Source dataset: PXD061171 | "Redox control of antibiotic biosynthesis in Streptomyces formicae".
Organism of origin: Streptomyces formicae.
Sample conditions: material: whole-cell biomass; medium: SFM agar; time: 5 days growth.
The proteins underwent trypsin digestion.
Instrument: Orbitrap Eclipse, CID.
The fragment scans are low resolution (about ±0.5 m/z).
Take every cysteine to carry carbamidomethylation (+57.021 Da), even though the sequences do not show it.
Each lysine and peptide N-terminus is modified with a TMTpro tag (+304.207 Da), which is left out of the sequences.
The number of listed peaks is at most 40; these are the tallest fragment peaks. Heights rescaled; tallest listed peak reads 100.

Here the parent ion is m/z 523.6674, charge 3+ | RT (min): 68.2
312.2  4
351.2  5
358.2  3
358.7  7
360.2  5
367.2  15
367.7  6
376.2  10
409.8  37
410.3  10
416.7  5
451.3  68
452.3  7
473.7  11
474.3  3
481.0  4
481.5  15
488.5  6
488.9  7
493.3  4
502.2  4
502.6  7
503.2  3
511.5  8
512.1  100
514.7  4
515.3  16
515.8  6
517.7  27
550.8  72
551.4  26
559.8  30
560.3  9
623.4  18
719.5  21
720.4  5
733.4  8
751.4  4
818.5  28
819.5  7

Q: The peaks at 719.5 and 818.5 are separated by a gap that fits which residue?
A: The separation is 99.0, consistent with valine (V) at residue mass 99.1.

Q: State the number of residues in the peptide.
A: 9 residues long.

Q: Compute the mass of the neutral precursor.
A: Neutral mass = 3 × (m/z − 1.00728) = 1567.980 Da.

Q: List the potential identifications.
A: TISLVQTAK
Confidence: almost certain, 99%

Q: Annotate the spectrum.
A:
ion	m/z
b4 2+	360.2
y4-H2O 2+	367.2
y4 2+	376.2
b5 2+	409.8
y1	451.3
y1 isotope	452.3
b7-H2O 2+	515.3
p-H2O 3+	517.7
b8-H2O 2+	550.8
b8 2+	559.8
y3	623.4
b4	719.5
b4 isotope	720.4
y4	751.4
b5	818.5
b5 isotope	819.5

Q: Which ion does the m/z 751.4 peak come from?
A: The peak at m/z 751.4 is y4: the last 4 residues (QTAK), charge 1+.

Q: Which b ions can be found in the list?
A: b4, b5 and b8.

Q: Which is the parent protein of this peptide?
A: Glycosyl hydrolase family 109 protein (KY5_0521, A0A291Q1E4), residues 328 to 336.